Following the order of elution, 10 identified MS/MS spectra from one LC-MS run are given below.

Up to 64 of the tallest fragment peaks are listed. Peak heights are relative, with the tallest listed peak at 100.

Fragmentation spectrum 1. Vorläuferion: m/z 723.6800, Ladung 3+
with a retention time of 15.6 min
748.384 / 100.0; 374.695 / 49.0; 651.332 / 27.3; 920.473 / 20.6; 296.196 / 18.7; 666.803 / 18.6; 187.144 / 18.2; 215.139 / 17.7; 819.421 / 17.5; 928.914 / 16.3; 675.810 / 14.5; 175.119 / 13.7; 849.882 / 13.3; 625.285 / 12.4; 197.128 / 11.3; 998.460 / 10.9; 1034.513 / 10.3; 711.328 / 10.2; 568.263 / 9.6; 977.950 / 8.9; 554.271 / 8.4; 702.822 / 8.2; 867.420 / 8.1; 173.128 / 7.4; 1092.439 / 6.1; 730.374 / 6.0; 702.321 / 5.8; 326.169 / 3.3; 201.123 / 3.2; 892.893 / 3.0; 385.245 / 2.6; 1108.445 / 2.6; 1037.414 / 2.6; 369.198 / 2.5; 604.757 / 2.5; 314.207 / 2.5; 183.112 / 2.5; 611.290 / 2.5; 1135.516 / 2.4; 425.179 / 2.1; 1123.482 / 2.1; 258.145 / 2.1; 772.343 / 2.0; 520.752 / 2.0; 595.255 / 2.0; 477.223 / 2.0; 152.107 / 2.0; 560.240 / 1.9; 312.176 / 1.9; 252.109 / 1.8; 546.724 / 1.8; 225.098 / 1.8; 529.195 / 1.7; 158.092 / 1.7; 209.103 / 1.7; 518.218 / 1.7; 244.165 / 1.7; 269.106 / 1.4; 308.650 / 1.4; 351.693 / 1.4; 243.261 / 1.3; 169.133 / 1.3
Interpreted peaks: 158.092 [y1-17] | 173.128 [int TV-28] | 175.119 [y1] | 183.112 [int TV-18] | 187.144 [a2] | 197.128 [b2-18] | 201.123 [int TV] | 215.139 [b2] | 225.098 [int SH] | 252.109 [int HN] | 258.145 [int VAS] | 269.106 [int MH] | 296.196 [b3-18] | 312.176 [y2] | 314.207 [b3] | 326.169 [y6(2+)] | 369.198 [y3] | 374.695 [y7(2+)] | 385.245 [b4] | 425.179 [int ASHE] | 477.223 [int PGQGH] | 568.263 [b10(2+)] | 625.285 [b11(2+)] | 651.332 [y6] | 666.803 [b12-18(2+)] | 675.810 [b12(2+)] | 702.321 [b13-18(2+)] | 702.822 [b13-18(2+) isotope] | 711.328 [b13(2+)] | 748.384 [y7] | 772.343 [y14-17(2+)] | 819.421 [y8] | 867.420 [b8] | 892.893 [y16(2+)] | 920.473 [y9] | 977.950 [y18(2+)] | 998.460 [b9] | 1034.513 [y10] | 1135.516 [b10]
Matches:
* LTVASHEEMHNTAPPGQGHR (almost certain, 99%)

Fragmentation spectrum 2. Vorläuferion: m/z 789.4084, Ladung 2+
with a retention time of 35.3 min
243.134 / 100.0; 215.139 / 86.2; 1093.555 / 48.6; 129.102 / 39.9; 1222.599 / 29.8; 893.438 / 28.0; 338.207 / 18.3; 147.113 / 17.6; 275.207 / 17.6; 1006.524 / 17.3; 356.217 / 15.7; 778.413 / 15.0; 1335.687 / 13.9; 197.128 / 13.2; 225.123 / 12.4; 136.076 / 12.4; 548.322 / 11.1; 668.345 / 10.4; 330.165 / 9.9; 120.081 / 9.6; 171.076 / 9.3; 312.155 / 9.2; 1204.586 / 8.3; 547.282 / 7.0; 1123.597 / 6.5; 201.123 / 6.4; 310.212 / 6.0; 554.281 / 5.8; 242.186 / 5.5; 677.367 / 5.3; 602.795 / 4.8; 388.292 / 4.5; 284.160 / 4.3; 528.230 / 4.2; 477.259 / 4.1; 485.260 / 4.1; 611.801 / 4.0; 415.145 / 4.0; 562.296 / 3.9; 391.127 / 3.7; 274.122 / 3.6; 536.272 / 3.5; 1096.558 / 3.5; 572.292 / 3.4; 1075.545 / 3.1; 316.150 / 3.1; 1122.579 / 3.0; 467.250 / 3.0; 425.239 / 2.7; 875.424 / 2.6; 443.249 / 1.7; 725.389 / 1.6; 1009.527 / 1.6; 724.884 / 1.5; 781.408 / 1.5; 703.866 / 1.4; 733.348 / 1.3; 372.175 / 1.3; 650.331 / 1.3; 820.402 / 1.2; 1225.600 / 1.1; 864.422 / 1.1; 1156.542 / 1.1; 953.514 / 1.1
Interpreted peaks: 129.102 [y1-18] | 147.113 [y1] | 201.123 [int SL] | 215.139 [a2] | 225.123 [b2-18] | 242.186 [int IK] | 243.134 [b2] | 274.122 [int C[Carbamidomethyl]I] | 275.207 [y2] | 312.155 [int LES-18] | 316.150 [int SLD] | 330.165 [int LES] | 338.207 [b3-18] | 356.217 [b3] | 388.292 [y3] | 391.127 [int TEC[Carbamidomethyl]] | 443.249 [int LLES] | 467.250 [b4-18] | 485.260 [b4] | 547.282 [y9(2+)] | 548.322 [y4] | 554.281 [b5-18] | 572.292 [b5] | 602.795 [y10-18(2+)] | 611.801 [y10(2+)] | 668.345 [y11(2+)] | 677.367 [y5] | 724.884 [y12(2+)] | 725.389 [y12(2+) isotope] | 778.413 [y6] | 875.424 [y7-18] | 893.438 [y7] | 1006.524 [y8] | 1075.545 [y9-18] | 1093.555 [y9] | 1204.586 [y10-18] | 1222.599 [y10] | 1335.687 [y11]
Matches:
* ELLESLDTEC[Carbamidomethyl]IKK (almost certain, 99%)

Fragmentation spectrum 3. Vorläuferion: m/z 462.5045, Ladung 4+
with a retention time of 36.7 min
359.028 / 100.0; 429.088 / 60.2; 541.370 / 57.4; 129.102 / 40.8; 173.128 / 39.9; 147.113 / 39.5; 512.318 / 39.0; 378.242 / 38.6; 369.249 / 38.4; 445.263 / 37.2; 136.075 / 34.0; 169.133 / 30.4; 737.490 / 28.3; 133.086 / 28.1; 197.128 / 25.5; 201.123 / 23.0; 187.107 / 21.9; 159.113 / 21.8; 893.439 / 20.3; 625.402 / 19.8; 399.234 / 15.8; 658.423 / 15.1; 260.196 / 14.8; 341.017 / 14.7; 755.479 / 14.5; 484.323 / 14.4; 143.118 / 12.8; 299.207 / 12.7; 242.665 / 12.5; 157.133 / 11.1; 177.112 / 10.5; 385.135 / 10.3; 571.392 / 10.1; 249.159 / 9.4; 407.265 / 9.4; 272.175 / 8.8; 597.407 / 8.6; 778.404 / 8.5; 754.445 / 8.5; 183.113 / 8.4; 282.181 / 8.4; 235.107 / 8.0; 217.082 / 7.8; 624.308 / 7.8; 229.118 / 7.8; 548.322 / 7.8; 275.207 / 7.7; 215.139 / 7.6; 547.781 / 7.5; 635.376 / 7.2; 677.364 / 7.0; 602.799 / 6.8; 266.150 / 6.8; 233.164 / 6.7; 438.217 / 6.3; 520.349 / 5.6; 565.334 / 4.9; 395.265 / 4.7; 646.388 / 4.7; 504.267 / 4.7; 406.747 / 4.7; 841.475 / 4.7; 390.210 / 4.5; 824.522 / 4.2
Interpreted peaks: 129.102 [y1-18] | 147.113 [y1] | 266.150 [y4-17(2+)] | 275.207 [y2] | 399.234 [b3] | 438.217 [y7-18(2+)] | 484.323 [a4] | 512.318 [b4] | 548.322 [y4] | 597.407 [a5] | 602.799 [y10-18(2+)] | 625.402 [b5] | 677.364 [y5] | 754.445 [b6] | 778.404 [y6] | 841.475 [b7] | 893.439 [y7]
Matches:
* IRELLESLDTEC[Carbamidomethyl]IKK (almost certain, 99%)

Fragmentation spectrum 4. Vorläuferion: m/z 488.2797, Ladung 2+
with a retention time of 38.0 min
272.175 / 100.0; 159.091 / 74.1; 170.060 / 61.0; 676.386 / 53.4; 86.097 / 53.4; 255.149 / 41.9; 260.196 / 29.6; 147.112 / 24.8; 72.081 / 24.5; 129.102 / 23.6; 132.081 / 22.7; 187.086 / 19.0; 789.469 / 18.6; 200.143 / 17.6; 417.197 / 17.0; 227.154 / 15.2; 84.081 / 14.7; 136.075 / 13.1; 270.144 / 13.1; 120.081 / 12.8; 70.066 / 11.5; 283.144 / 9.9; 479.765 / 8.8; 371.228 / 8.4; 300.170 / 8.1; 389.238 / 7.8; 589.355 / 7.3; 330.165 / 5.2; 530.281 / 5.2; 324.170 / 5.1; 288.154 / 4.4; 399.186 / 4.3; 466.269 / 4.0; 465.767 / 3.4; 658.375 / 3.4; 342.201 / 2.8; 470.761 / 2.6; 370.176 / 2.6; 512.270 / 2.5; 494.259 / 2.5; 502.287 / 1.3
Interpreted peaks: 72.081 [imm(V)] | 84.081 [imm(K-17)] | 86.097 [imm(L/I)] | 129.102 [y1-18] | 147.112 [y1] | 159.091 [imm(W)] | 260.196 [y2] | 270.144 [int STV-18] | 272.175 [a2] | 288.154 [int STV] | 300.170 [b2] | 330.165 [int TVE] | 342.201 [int VEL] | 371.228 [y3-18] | 389.238 [y3] | 417.197 [int STVE] | 479.765 [precursor-17(2+)] | 589.355 [y5] | 658.375 [y6-18] | 676.386 [y6] | 789.469 [y7]
Matches:
* WISTVELK (almost certain, 99%)

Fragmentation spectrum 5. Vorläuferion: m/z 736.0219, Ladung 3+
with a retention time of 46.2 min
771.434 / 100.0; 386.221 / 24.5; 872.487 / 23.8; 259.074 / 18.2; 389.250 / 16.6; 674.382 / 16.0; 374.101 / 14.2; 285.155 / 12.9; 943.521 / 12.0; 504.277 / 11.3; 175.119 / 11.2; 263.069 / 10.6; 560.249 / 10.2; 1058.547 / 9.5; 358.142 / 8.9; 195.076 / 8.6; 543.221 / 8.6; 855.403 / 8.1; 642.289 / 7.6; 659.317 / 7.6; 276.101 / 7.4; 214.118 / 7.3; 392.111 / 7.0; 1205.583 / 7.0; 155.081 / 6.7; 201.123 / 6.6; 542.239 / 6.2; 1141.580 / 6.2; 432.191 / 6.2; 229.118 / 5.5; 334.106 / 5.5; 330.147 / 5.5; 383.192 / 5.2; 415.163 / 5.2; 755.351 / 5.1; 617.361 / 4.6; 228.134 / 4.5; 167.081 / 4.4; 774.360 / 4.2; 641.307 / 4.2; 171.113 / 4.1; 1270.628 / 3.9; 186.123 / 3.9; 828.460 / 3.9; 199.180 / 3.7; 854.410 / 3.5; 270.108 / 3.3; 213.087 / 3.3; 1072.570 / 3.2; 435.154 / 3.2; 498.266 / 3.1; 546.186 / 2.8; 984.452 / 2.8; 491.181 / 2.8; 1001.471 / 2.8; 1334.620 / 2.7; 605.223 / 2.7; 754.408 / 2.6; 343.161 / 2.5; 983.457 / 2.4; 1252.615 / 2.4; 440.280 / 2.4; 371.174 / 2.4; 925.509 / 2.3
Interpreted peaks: 155.081 [int PG] | 171.113 [int GI] | 175.119 [y1] | 186.123 [y3-18(2+)] | 201.123 [int VE-28] | 214.118 [int VN] | 228.134 [int QV] | 229.118 [int VE] | 259.074 [b2-17] | 263.069 [int M[Oxidation]D] | 276.101 [b2] | 285.155 [int VGQ] | 334.106 [int M[Oxidation]DA] | 343.161 [int NVE] | 358.142 [b3-17] | 374.101 [int EM[Oxidation]D-18] | 383.192 [int PGID] | 386.221 [y7(2+)] | 389.250 [y3] | 392.111 [int EM[Oxidation]D] | 415.163 [b4-17] | 432.191 [b4] | 435.154 [int M[Oxidation]DAT] | 491.181 [int VEM[Oxidation]D] | 504.277 [y4] | 542.239 [b5-18] | 543.221 [b5-17] | 560.249 [b5] | 617.361 [y5] | 641.307 [b6-18] | 642.289 [b6-17] | 659.317 [b6] | 674.382 [y6] | 754.408 [y7-17] | 755.351 [b7-18] | 771.434 [y7] | 854.410 [b8-18] | 855.403 [b8-17] | 872.487 [y8] | 925.509 [y9-18] | 943.521 [y9] | 983.457 [b9-18] | 984.452 [b9-17] | 1001.471 [b9] | 1058.547 [y10] | 1141.580 [y11-64] | 1205.583 [y11] | 1270.628 [y12-64] | 1334.620 [y12]
Matches:
* QM[Oxidation]VGQVNVEM[Oxidation]DATPGIDLTR (almost certain, 99%)

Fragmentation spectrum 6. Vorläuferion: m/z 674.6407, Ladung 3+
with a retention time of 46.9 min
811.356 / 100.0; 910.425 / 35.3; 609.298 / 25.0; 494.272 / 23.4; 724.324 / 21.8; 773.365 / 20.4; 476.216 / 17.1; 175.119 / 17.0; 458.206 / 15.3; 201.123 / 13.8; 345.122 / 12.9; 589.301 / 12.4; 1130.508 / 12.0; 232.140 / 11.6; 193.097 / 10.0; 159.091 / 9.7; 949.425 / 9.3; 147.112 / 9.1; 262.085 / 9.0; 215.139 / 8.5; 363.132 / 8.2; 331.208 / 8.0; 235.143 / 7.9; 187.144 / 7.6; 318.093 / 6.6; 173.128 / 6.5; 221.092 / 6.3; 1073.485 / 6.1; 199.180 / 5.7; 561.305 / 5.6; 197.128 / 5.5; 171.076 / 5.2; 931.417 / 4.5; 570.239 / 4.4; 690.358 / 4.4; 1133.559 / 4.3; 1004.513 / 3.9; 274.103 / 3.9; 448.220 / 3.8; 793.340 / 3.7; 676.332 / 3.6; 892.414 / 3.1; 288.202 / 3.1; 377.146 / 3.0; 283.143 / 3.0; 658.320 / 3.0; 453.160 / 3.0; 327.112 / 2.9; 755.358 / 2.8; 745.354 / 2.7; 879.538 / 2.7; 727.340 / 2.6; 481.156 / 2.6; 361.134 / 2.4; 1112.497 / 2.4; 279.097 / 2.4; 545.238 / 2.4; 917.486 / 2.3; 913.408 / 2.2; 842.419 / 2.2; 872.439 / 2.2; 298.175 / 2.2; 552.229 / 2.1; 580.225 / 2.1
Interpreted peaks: 173.128 [int IS-28] | 175.119 [y1] | 187.144 [int TL-28] | 193.097 [int GY-28] | 197.128 [int TL-18] | 201.123 [int IS] | 215.139 [int TL] | 221.092 [int GY] | 232.140 [y2] | 262.085 [b2] | 274.103 [int SEG] | 279.097 [int DY] | 318.093 [int SDD] | 331.208 [y3] | 345.122 [b3-18] | 361.134 [int SSEG] | 363.132 [b3] | 448.220 [a4] | 458.206 [b4-18] | 476.216 [b4] | 481.156 [int SDDY] | 494.272 [y4] | 561.305 [a5] | 589.301 [b5] | 609.298 [y5] | 658.320 [b6-18] | 676.332 [b6] | 724.324 [y6] | 745.354 [b7-18] | 793.340 [y7-18] | 811.356 [y7] | 892.414 [b8] | 910.425 [y8] | 931.417 [b9-18] | 949.425 [b9] | 1073.485 [y9] | 1112.497 [b10] | 1130.508 [y10]
Matches:
* C[Carbamidomethyl]TTLISSEGYVSDDYVGR (almost certain, 99%)
Likely also present: SEESNLC[Carbamidomethyl]ELLR, 2+, precursor 675.32. Ions: 288.202 [y2] | 690.358 [y5] | 917.486 [y7] | 1004.513 [y8] | 1133.559 [y9]

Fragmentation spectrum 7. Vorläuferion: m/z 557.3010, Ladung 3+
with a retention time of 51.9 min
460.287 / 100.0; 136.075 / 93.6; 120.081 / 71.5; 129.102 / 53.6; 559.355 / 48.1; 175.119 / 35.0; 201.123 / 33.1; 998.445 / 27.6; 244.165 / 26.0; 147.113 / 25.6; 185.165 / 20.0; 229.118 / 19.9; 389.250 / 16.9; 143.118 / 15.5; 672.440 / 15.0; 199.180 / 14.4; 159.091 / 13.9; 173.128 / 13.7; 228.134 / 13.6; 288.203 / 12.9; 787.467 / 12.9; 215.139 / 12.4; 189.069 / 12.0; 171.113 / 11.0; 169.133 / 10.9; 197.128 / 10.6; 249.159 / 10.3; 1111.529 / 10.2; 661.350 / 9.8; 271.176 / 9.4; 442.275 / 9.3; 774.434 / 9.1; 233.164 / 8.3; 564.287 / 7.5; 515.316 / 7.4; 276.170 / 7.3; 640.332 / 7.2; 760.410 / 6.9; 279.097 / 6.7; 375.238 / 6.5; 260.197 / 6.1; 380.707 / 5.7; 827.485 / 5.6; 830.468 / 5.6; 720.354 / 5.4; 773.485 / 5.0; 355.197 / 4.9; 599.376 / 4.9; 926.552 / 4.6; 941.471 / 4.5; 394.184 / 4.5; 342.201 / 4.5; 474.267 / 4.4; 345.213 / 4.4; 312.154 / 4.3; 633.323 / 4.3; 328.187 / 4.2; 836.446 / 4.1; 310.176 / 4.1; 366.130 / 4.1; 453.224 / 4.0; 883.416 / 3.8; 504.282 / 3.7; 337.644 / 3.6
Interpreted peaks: 120.081 [imm(F)] | 136.075 [imm(Y)] | 143.118 [int VA-28] | 171.113 [int VA] | 175.119 [y1] | 197.128 [int TL-18] | 201.123 [int VE-28] | 215.139 [int TL] | 229.118 [int VE] | 271.176 [y2-17] | 276.170 [b2] | 279.097 [int YD] | 288.203 [y2] | 328.187 [int DLV] | 366.130 [int SYD] | 375.238 [b3] | 389.250 [y3] | 442.275 [y4-18] | 460.287 [y4] | 504.282 [b4] | 559.355 [y5] | 633.323 [b5] | 672.440 [y6] | 720.354 [b6] | 787.467 [y7] | 883.416 [b7] | 998.445 [b8] | 1111.529 [b9]
Matches:
* FKVEESYDLVATLR (almost certain, 98%)

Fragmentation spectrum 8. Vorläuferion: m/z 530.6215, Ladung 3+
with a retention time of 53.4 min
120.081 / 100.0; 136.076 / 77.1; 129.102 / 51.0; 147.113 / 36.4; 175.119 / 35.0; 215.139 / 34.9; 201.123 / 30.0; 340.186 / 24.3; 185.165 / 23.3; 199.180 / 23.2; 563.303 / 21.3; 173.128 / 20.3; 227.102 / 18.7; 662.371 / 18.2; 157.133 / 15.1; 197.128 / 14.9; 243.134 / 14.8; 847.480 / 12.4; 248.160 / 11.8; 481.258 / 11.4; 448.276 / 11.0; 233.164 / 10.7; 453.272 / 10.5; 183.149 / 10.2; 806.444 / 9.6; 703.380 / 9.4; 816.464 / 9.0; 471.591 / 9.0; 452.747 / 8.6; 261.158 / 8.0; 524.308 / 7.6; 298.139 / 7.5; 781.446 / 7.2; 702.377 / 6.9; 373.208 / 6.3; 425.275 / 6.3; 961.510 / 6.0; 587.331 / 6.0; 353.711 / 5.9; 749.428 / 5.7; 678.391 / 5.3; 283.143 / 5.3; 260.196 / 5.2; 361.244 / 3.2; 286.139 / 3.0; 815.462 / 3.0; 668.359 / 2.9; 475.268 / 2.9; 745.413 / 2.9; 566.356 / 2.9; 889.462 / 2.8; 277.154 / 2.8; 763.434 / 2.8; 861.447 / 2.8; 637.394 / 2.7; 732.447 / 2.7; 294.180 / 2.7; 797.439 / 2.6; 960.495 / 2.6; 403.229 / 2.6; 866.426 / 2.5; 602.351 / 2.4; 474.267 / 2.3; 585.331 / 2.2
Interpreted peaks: 129.102 [y1-18] | 147.113 [y1] | 183.149 [a2] | 248.160 [y2] | 340.186 [b3] | 361.244 [y3] | 425.275 [a4] | 448.276 [y4] | 453.272 [b4] | 563.303 [y5] | 566.356 [b5] | 637.394 [b6] | 662.371 [y6] | 745.413 [y7-64] | 763.434 [b8-18] | 781.446 [b8] | 866.426 [y8] | 889.462 [y9-64] | 960.495 [y10-64]
Matches:
* IPELLASGM[Oxidation]VDSLTK (almost certain, 98%)

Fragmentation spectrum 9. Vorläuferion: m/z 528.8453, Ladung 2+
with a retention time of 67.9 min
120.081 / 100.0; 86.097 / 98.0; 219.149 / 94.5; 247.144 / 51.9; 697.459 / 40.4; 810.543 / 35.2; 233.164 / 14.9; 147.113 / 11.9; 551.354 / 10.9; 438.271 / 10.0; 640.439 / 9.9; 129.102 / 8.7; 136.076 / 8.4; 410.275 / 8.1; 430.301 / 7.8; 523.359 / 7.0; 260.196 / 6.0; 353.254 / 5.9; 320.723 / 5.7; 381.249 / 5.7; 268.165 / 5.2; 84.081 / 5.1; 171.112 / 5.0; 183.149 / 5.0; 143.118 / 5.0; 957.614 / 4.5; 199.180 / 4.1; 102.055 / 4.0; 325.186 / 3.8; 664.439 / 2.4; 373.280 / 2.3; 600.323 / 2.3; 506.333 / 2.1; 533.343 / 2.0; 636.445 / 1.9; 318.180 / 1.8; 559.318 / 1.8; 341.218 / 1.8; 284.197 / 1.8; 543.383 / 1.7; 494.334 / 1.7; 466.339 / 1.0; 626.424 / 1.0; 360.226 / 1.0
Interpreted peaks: 84.081 [imm(K-17)] | 86.097 [imm(L/I)] | 120.081 [imm(F)] | 129.102 [y1-18] | 143.118 [int IG-28] | 147.113 [y1] | 171.112 [int IG] | 219.149 [a2] | 247.144 [b2] | 260.196 [y2] | 268.165 [int IGP] | 284.197 [int LGL] | 318.180 [int FIG] | 320.723 [y6(2+)] | 325.186 [int GPLG] | 360.226 [b3] | 373.280 [y3] | 381.249 [int IGPL] | 430.301 [y4] | 494.334 [int PLGLI] | 543.383 [y5] | 640.439 [y6] | 697.459 [y7] | 810.543 [y8] | 957.614 [y9]
Matches:
* VFIGPLGLIK (almost certain, 99%)

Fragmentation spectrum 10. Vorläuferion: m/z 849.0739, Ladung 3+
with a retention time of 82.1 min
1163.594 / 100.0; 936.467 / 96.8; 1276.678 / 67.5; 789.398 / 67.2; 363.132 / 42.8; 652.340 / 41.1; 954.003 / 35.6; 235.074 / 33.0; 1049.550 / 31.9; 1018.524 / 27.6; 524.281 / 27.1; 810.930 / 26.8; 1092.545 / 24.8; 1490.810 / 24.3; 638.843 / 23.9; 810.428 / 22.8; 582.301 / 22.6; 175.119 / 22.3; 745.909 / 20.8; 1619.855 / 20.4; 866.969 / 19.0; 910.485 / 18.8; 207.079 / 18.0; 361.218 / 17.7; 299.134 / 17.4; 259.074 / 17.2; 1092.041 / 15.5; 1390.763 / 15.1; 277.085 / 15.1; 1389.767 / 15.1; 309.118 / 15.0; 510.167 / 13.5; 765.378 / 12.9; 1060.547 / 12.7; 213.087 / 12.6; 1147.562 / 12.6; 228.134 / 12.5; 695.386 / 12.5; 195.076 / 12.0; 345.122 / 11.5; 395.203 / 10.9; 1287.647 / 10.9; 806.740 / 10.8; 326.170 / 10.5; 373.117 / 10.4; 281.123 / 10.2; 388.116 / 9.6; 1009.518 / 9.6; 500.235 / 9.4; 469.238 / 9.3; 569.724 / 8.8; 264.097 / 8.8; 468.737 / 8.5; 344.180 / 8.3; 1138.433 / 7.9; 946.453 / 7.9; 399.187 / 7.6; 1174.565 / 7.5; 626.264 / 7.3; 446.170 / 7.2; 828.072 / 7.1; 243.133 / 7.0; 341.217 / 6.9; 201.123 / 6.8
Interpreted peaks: 175.119 [y1] | 201.123 [int SI] | 207.079 [a2] | 228.134 [int IN] | 235.074 [b2] | 243.133 [int IE] | 259.074 [int M[Oxidation]E-18] | 277.085 [int M[Oxidation]E] | 299.134 [b3-64] | 326.170 [int IET-18] | 341.217 [int IIN] | 344.180 [int IET] | 345.122 [b3-18] | 361.218 [y3] | 363.132 [b3] | 395.203 [y6(2+)] | 446.170 [b4-64] | 468.737 [y7(2+)] | 469.238 [y7(2+) isotope] | 510.167 [b4] | 524.281 [y4] | 582.301 [y9(2+)] | 638.843 [y10(2+)] | 652.340 [y5] | 695.386 [y11(2+)] | 745.909 [y12(2+)] | 789.398 [y6] | 810.428 [y13(2+)] | 810.930 [y13(2+) isotope] | 866.969 [y14(2+)] | 910.485 [y15(2+)] | 936.467 [y7] | 954.003 [y16(2+)] | 1009.518 [y17-18(2+)] | 1018.524 [y17(2+)] | 1049.550 [y8] | 1092.041 [y18(2+)] | 1092.545 [y18(2+) isotope] | 1138.433 [b10-18] | 1147.562 [y19-17(2+)] | 1163.594 [y9] | 1276.678 [y10] | 1389.767 [y11] | 1390.763 [y11 isotope] | 1490.810 [y12] | 1619.855 [y13]
Matches:
* M[Oxidation]SQM[Oxidation]ESSIETIINIFHQYSVR (almost certain, 99%)

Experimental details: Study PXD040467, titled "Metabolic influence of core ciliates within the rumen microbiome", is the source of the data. The specimen is from Bos taurus. Genome-centric metaproteomics of rumen fluid from lactating dairy cows and goats fed a control hay/concentrate diet or a diet supplemented with corn oil and wheat starch, which lowers methane emission. The study asks what metabolic niches rumen ciliate protozoa occupy relative to bacteria and how diet shifts them; an independent bull feeding dataset was used for validation. Conditions of this sample: material: rumen fluid; extract: SDS lysate, in-gel tryptic digest. Protease for the digest: trypsin. Mass spectrometer used: Q Exactive HF.